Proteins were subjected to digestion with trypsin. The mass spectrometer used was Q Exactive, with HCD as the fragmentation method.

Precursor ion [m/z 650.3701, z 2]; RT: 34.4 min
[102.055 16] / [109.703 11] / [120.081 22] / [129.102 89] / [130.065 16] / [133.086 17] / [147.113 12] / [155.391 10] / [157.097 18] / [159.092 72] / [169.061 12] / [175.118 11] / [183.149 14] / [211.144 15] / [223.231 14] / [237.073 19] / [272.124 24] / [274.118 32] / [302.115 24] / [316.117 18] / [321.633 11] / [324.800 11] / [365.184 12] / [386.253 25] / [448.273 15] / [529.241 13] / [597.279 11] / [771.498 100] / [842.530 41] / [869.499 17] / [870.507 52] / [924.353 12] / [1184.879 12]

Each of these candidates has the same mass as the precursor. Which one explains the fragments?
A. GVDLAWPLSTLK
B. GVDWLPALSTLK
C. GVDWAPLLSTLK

The peptide is GVDWAPLLSTLK (C).

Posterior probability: 0.99
Fragment ions:
a2: 129.102
y1: 147.113
b2: 157.097
Imm-W: 159.092
internal PL-CO: 183.149
internal PL: 211.144
b3: 272.124
internal DW-CO: 274.118
internal DW: 302.115
y7^2: 386.253
y4: 448.273
b5: 529.241
y7: 771.498
y8: 842.530